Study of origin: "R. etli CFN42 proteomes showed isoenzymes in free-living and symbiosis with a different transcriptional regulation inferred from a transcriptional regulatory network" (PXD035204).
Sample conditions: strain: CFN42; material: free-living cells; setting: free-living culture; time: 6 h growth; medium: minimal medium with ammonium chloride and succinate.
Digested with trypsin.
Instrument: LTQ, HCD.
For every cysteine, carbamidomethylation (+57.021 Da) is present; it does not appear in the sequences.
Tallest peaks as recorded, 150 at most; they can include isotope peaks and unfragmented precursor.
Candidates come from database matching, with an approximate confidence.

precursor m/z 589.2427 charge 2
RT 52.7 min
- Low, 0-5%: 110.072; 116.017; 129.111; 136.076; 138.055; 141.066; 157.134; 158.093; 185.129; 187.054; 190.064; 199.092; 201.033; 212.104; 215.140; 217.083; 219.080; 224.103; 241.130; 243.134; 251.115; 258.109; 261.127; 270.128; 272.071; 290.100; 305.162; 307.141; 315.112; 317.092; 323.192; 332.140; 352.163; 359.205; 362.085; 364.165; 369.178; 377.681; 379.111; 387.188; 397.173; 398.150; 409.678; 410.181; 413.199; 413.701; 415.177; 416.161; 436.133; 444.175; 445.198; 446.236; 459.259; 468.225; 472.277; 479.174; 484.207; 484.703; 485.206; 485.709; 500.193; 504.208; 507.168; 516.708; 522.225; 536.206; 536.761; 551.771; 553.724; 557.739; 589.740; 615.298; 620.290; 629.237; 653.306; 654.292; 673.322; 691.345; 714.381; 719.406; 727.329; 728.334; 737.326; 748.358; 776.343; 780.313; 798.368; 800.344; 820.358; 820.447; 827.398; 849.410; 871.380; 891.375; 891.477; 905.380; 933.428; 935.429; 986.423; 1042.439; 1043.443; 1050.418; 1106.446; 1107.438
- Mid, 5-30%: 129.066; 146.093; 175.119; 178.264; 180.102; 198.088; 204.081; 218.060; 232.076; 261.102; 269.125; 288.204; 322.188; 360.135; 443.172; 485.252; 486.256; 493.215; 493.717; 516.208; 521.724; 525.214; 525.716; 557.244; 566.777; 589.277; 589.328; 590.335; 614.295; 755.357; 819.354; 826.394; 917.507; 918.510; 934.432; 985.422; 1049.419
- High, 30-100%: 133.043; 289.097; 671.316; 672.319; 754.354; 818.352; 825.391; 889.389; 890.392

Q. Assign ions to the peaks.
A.
m/z 175.12: y1
m/z 322.19: y2
m/z 485.25: y3
m/z 614.30: y4
m/z 671.32: y5
m/z 818.35: y6
m/z 409.68: y6^2
m/z 889.39: y7
m/z 445.20: y7^2
m/z 1049.42: y8
m/z 525.21: y8^2
m/z 1106.45: y9
m/z 553.72: y9^2
m/z 129.07: b2
m/z 289.10: b3
m/z 360.14: b4
m/z 507.17: b5
m/z 158.09: y1-NH3
m/z 305.16: y2-NH3
m/z 468.23: y3-NH3
m/z 653.31: y5-H2O
m/z 654.29: y5-NH3
m/z 754.35: y6-CH4SO
m/z 800.34: y6-H2O
m/z 377.68: y6-CH4SO^2
m/z 825.39: y7-CH4SO
m/z 871.38: y7-H2O
m/z 413.20: y7-CH4SO^2
m/z 985.42: y8-CH4SO
m/z 493.22: y8-CH4SO^2
m/z 516.21: y8-H2O^2
m/z 1042.44: y9-CH4SO
m/z 521.72: y9-CH4SO^2
m/z 443.17: b5-CH4SO
m/z 500.19: b6-CH4SO
m/z 629.24: b7-CH4SO
m/z 261.10: a3
m/z 332.14: a4
m/z 479.17: a5
m/z 557.24: parent-CH4SO^2
m/z 190.06: internal GC-CO
m/z 204.08: internal CA-CO
m/z 218.06: internal GC
m/z 219.08: internal AM[Oxidation]
m/z 232.08: internal CA
m/z 379.11: internal CAM[Oxidation]
m/z 436.13: internal GCAM[Oxidation]
m/z 133.04: Imm-C(cam)
m/z 136.08: Imm-Y
m/z 290.10: b3 isotope
m/z 323.19: y2 isotope
m/z 410.18: y6^2 isotope
m/z 413.70: y7-CH4SO^2 isotope
m/z 444.18: b5-CH4SO isotope
m/z 486.26: y3 isotope
m/z 493.72: y8-CH4SO^2 isotope
m/z 516.71: y8-H2O^2 isotope
m/z 522.23: y9-CH4SO^2 isotope
m/z 525.72: y8^2 isotope
m/z 615.30: y4 isotope
m/z 672.32: y5 isotope
m/z 673.32: y5 2nd isotope
m/z 755.36: y6-CH4SO isotope
m/z 819.35: y6 isotope
m/z 820.36: y6 2nd isotope
m/z 826.39: y7-CH4SO isotope
m/z 827.40: y7-CH4SO 2nd isotope
m/z 890.39: y7 isotope
m/z 986.42: y8-CH4SO isotope
m/z 1043.44: y9-CH4SO isotope
m/z 1050.42: y8 isotope

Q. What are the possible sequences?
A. AGCAM[Oxidation]GEYFR
Reliability: 99%
Competing matches: none in contention